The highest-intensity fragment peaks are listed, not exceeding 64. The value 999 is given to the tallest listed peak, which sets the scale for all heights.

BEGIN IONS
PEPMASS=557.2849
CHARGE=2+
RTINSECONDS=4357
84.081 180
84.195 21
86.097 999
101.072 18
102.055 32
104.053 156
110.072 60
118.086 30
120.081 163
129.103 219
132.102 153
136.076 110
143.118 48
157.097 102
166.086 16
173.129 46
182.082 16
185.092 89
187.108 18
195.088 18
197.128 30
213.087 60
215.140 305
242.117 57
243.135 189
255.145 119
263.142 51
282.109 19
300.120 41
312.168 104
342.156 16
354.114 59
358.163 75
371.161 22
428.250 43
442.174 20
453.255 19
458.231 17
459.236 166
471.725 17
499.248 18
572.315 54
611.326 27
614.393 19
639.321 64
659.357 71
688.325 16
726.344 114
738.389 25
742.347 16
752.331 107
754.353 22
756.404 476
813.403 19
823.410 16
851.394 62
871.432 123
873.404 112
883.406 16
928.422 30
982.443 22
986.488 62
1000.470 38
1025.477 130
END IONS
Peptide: IEDPSIFGHV 99%
Modified residues: none
Calculated mass: 1112.5502 Da
Precursor error: +4.5 ppm
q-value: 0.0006
Neutral mass: 1112.555 Da
Residues the ladder does not order: none
What each peak is: Imm-L/I at 86.10 | Imm-E at 102.06 | Imm-H at 110.07 | y1 at 118.09 | Imm-F at 120.08 | int(PS-CO) at 157.10 | int(PS) at 185.09 | int(GH) at 195.09 | int(DP) at 213.09 | a2 at 215.14 | b2 at 243.14 | y2 at 255.15 | int(DPS-H2O) at 282.11 | int(DPS) at 300.12 | y3 at 312.17 | int(FGH) at 342.16 | b3 at 358.16 | y4 at 459.24 | y5 at 572.32 | y6 at 659.36 | y7-H2O at 738.39 | y7 at 756.40 | y8 at 871.43 | y9 at 1000.47

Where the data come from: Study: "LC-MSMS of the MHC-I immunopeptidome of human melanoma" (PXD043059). The specimen is from Homo sapiens. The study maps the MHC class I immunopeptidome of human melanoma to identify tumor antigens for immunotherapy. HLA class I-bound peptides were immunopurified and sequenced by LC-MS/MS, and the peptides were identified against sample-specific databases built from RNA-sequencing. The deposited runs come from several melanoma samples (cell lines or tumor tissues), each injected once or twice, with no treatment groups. Sample conditions: extract: MHC class I immunoprecipitated peptides. The spectra come from peptides that were not subjected to protease digestion. Acquisition was done on orbitrap.